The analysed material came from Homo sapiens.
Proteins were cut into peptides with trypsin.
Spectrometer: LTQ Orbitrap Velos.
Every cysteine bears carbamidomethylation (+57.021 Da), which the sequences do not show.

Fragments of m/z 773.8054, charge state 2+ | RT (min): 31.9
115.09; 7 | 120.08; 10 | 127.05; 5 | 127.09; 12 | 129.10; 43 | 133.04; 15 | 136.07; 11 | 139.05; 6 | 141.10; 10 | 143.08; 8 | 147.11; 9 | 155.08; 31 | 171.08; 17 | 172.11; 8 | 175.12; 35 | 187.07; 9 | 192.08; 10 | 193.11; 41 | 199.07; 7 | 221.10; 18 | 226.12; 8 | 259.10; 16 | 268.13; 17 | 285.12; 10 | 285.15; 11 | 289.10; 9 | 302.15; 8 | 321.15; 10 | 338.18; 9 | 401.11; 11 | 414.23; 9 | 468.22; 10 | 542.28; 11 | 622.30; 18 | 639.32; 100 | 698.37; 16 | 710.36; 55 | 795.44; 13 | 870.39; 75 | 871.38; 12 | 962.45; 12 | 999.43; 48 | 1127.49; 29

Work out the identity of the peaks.
- y1 +R, 175.12
- y2 +Y, 338.18
- y4 +GF, 542.28
- y5 +P, 639.32
- y6 +A, 710.36
- y7 +C, 870.39
- y8 +E, 999.43
- y9 +Q, 1127.49
- y2-NH3, 321.15
- y3-NH3, 468.22
- y5-NH3, 622.30
- internal PG-CO, 127.09
- internal PG, 155.08
- internal APG, 226.12
- internal PGF, 302.15
- imm(F), 120.08
- imm(C(cam)), 133.04
- imm(Y), 136.07

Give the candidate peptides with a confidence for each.
GDSCQECAPGFYR
Match probability: 99%

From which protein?
Laminin subunit alpha-5 (LAMA5, O15230), residues 1839 to 1851.

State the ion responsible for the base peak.
m/z 639.32 = y5; the last 5 residues (PGFYR), charge 1+.

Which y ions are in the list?
y1, y2, y4, y5, y6, y7, y8 and y9.

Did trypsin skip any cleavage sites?
Zero.